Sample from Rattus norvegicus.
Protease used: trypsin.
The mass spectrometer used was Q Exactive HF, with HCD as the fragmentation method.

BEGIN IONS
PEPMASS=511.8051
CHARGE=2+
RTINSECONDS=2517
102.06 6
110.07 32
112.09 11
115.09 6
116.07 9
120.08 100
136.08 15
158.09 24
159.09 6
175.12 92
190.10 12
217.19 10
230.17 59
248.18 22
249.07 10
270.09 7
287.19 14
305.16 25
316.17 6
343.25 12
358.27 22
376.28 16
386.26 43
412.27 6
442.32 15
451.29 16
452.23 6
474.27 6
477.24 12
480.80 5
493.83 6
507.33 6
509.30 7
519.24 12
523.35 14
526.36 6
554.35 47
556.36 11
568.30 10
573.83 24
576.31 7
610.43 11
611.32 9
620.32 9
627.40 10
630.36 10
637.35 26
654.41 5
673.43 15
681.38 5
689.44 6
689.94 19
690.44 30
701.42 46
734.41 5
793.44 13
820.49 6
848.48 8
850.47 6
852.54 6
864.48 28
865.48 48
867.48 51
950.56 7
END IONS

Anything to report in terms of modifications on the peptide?
Yes, namely a TMT 6/10/11-plex tag on the N-terminus.

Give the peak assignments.
| m/z | ion |
|---|---|
| 175.12 | y_1 +R |
| 637.35 | y_5 |
| 287.19 | b_1 +[TMT6plex]-G |
| 386.26 | b_2 +V |
| 554.35 | b_4 +PA |
| 701.42 | b_5 +F |
| 848.48 | b_6 +F |
| 158.09 | y_1-NH3 |
| 305.16 | y_2-NH3 |
| 452.23 | y_3-NH3 |
| 620.32 | y_5-NH3 |
| 358.27 | a_2 |
| 526.36 | a_4 |
| 673.43 | a_5 |
| 820.49 | a_6 |
| 316.17 | internal PAF |
| 112.09 | R-NH3 immonium |
| 120.08 | F immonium |
| 230.17 | cleaved tag |

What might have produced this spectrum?
1. [TMT6plex]-GVPAFFR, 98%